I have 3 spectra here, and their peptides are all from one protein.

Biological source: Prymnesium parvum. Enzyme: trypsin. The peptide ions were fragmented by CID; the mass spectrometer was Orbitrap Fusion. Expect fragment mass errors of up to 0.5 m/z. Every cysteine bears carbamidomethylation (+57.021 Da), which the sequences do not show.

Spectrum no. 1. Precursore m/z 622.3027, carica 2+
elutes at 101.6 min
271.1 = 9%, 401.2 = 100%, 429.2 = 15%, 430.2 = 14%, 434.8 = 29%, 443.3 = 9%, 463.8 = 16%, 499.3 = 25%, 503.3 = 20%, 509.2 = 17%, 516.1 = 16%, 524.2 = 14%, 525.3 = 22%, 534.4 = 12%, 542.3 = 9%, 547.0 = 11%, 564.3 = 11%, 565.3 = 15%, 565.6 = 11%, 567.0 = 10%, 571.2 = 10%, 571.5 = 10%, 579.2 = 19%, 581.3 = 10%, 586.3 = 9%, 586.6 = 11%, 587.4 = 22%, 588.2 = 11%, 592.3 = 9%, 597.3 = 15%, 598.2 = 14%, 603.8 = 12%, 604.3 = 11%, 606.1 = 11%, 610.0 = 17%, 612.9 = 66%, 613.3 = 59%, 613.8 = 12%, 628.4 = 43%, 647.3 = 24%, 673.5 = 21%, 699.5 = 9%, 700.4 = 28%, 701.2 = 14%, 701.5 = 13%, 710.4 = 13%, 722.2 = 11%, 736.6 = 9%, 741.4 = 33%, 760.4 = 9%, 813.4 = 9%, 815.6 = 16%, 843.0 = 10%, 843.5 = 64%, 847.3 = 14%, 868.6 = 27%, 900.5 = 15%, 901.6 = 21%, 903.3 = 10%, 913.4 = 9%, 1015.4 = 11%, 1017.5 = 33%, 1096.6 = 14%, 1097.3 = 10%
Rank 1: [Gln->pyro-Glu]-QDVASLLEEEK
Estimated probability: 99%
Peak identities: 612.9 (prec-H2O(2+)), 1017.5 (y9), 647.3 (y5), 579.2 (b6-H2O), 597.3 (b6), 900.5 (y8-H2O), 847.3 (y7), 710.4 (b7), 534.4 (y4), 1097.3 (b10), 567.0 (y10(2+)), 760.4 (y6)

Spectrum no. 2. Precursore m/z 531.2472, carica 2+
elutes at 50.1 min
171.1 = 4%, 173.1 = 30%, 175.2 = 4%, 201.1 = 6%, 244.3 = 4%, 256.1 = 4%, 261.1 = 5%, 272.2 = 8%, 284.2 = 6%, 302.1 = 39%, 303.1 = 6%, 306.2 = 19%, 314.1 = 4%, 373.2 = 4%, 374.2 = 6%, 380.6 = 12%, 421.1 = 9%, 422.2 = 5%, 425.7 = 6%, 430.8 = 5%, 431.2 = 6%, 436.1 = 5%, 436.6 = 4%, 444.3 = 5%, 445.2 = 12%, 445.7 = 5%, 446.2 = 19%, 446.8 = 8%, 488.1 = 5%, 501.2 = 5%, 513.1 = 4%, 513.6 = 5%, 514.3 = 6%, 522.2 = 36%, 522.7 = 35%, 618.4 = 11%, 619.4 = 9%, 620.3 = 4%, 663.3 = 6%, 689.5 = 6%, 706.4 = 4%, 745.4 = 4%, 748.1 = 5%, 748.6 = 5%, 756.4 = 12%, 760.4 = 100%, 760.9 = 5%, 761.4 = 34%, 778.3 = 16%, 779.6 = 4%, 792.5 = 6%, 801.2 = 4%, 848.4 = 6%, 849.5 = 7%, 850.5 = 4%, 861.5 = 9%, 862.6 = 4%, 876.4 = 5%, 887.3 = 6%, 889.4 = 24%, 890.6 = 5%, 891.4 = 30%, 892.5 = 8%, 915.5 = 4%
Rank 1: TAEPELDMR
Estimated probability: 99%
Peak identities: 760.4 (y6), 302.1 (b3), 522.2 (prec-H2O(2+)), 173.1 (b2), 889.4 (y7), 306.2 (y2), 756.4 (b7), 380.6 (y6(2+)), 445.2 (y7(2+)), 421.1 (y3), 887.3 (b8), 284.2 (b3-H2O), 663.3 (y5), 890.6 (y7 iso1), 175.2 (y1)

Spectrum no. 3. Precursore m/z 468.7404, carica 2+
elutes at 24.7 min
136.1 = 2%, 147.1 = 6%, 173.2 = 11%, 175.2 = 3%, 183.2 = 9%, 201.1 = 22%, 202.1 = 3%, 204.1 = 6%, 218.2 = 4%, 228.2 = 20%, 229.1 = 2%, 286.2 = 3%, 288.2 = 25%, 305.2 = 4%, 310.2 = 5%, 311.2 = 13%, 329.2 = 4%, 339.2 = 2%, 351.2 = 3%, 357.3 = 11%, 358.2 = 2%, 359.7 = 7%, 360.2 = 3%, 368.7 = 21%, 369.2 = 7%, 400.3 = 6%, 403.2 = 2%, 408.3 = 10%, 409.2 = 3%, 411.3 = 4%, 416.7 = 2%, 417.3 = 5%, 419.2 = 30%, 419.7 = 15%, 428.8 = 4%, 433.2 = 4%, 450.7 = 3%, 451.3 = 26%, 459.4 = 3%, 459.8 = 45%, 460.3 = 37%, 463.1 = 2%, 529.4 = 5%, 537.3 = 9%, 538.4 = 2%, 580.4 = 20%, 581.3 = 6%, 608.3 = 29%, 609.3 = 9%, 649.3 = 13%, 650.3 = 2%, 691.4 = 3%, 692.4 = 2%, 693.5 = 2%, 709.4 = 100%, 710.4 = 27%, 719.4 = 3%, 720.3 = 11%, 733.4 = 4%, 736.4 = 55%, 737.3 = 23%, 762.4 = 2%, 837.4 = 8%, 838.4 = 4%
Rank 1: VTQAEGFGK
Estimated probability: 99%
Peak identities: 736.4 (y7), 459.8 (prec-H2O(2+)), 419.2 (y8(2+)), 608.3 (y6), 737.3 (y7 iso1), 201.1 (b2), 368.7 (y7(2+)), 311.2 (b3-H2O), 173.2 (a2), 408.3 (y4), 537.3 (y5), 183.2 (b2-H2O), 609.3 (y6 iso1), 837.4 (y8), 204.1 (y2), 400.3 (b4), 147.1 (y1), 529.4 (b5), 733.4 (b7), 329.2 (b3), 838.4 (y8 iso1), 719.4 (y7-NH3), 351.2 (y3), 409.2 (y4 iso1), 538.4 (y5 iso1), 762.4 (a8)

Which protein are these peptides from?
Peptidase M3A/M3B catalytic domain-containing protein (AB1Y20_004983, A0AB34J586).

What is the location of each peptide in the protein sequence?
VTQAEGFGK (244-252), QDVASLLEEEK (600-610), TAEPELDMR (631-639).

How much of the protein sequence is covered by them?
29 of 677 residues, which is 4%.